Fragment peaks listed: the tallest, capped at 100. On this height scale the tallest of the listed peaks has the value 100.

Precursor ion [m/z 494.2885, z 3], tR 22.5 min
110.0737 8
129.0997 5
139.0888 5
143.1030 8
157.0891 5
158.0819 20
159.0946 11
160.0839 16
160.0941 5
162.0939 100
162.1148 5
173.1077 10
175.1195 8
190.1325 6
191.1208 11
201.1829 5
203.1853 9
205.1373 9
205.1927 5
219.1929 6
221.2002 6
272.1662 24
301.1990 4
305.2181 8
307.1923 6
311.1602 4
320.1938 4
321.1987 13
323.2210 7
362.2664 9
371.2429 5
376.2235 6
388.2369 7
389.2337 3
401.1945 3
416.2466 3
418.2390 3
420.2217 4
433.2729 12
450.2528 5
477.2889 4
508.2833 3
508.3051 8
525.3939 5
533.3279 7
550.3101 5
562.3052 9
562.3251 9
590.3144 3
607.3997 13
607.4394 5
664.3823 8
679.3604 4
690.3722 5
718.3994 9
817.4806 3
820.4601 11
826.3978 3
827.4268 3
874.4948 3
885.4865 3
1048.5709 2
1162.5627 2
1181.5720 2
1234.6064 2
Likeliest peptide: (itraq8)-QEVGVGVHVPR - 90%
Formula: C58[13C]7H109N20[15N]O18
Precursor mass error: -1.9 ppm
Bond coverage: 8 of 10
Protein: Laminin subunit alpha 5 (LAMA5, A0ABI7WF80)
Protein positions: 1122-1132
Organism: Felis catus
Precursor neutral mass: 1479.844 Da
Peak annotations: imm. H (110.0737) | y1 (175.1195) | y3 (371.2429) | b1 (433.2729) | y4 (508.3051) | b2 (562.3052) | y6 (664.3823) | b4 (718.3994) | b5 (817.4806) | b6 (874.4948) | y10 (1048.5709)

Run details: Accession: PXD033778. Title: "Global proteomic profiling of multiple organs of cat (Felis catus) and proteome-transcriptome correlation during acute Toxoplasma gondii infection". Sample origin: Felis catus. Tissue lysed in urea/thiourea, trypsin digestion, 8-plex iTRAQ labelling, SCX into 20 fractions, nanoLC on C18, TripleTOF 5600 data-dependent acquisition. Proteins were subjected to digestion with trypsin. MS instrument: TripleTOF 5600.